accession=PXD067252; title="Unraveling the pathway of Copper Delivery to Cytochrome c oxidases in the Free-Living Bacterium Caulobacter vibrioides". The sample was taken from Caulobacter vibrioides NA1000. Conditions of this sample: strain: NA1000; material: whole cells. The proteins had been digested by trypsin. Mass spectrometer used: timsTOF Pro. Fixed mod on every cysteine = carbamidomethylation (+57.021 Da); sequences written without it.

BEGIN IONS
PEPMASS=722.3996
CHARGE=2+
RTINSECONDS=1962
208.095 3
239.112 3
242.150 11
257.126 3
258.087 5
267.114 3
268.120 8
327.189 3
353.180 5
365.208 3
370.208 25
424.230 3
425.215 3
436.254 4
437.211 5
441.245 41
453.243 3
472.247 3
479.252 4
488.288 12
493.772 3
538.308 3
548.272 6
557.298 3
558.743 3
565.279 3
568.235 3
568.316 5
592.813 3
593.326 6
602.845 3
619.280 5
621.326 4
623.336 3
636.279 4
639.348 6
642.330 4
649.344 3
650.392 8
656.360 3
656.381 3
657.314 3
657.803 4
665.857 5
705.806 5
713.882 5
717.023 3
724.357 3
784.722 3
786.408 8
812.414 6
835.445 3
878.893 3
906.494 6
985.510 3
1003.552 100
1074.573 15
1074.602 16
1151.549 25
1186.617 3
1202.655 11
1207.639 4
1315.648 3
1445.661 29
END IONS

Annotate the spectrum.
ion	m/z
y4	436.254
y6	650.392
y9	906.494
y10	1003.552
y11	1074.602
y12	1202.655
y13++	665.857
b2	242.150
b3	370.208
b4	441.245
b5	538.308
y10-NH3++	493.772
y12-NH3++	593.326
b3-NH3	353.180
precursor-NH3++	713.882
int QQ	257.126
int QQAP	425.215

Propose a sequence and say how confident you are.
  LQQAPANATLAFAK [very high, 99%]

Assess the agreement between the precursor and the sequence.
We calculate m/z 722.4014, so the error is -2.4 ppm.

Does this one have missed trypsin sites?
None.

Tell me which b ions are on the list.
b2, b3, b4 and b5.

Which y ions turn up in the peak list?
y4, y6, y9, y10, y11, y12 and y13.